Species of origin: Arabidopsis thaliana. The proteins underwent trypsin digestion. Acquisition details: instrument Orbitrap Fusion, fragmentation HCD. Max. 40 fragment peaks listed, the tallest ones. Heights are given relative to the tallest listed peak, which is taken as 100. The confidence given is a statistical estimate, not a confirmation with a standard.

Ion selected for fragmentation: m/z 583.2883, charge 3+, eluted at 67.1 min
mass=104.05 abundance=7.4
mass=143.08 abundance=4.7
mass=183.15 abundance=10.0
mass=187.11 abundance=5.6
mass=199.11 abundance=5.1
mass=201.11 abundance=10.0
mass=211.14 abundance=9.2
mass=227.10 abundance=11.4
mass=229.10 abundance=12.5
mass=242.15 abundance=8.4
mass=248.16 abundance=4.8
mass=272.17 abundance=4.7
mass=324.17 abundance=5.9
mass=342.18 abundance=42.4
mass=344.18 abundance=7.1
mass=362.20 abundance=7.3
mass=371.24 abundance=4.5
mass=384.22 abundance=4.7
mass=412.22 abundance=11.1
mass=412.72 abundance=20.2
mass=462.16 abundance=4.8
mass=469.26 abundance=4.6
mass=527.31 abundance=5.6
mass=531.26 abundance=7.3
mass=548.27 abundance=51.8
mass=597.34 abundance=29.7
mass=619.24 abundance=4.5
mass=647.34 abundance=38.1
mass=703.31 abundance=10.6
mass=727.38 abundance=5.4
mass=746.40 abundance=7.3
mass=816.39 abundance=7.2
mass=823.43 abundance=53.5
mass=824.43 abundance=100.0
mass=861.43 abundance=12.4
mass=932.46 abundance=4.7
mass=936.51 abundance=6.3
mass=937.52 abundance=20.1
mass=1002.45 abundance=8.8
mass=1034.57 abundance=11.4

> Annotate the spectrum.
248.16 y2
362.20 y3
548.27 y5
647.34 y6
324.17 y6++
746.40 y7
861.43 y8
932.46 y9
143.08 b2
242.15 b3
384.22 b5
531.26 b6
703.31 b8
816.39 b9
1002.45 b11
823.43 b10-CH4SO
104.05 immonium M

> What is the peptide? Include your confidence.
#1 AAVAAM[Oxidation]GDLADVVGENTK (very high, 99%)